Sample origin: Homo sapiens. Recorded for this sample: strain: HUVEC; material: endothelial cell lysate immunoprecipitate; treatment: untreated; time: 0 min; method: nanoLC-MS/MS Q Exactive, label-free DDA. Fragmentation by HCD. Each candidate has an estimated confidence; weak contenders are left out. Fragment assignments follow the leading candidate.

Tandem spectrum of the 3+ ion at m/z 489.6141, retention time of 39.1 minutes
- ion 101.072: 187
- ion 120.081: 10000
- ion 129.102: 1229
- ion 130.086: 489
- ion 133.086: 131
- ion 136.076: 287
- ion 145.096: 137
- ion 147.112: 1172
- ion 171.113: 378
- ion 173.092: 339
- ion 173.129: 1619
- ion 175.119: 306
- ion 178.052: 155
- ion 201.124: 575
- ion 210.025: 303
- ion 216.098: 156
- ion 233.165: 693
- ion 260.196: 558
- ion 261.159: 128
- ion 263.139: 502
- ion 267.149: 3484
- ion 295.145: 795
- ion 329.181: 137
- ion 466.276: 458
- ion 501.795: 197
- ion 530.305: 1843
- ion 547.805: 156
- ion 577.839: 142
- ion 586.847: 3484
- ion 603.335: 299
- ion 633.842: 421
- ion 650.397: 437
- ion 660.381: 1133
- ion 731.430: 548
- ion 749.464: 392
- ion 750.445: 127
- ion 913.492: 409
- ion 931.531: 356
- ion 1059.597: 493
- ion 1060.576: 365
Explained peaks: y1 +K = 147.11, y2 +L = 260.20, y5 +DEV = 603.34, y6 +K = 731.43, y8++ +SL = 466.28, y9++ +A = 501.80, y10 +G = 1059.60, y10++ = 530.31, y11++ +L = 586.85, y12++ +F = 660.38, b2 +FF = 295.15, y1-H2O = 129.10, y1-NH3 = 130.09, y11-H2O++ = 577.84, a2 = 267.15, internal LG = 171.11, internal SL-CO = 173.13, internal SL = 201.12, internal GAS = 216.10, internal FL-CO = 233.17, internal FL = 261.16, internal LGAS = 329.18, imm F = 120.08
Peptide call: FFLGASLKDEVLK
Reliability: 99%
Mods: none
Calculated monoisotopic mass: 1465.8181 Da
Precursor mass error: +1.6 ppm
Taxon: Homo sapiens
Precursor neutral mass: 1465.820 Da
Order not shown by the fragments: S6-L7, D9-V11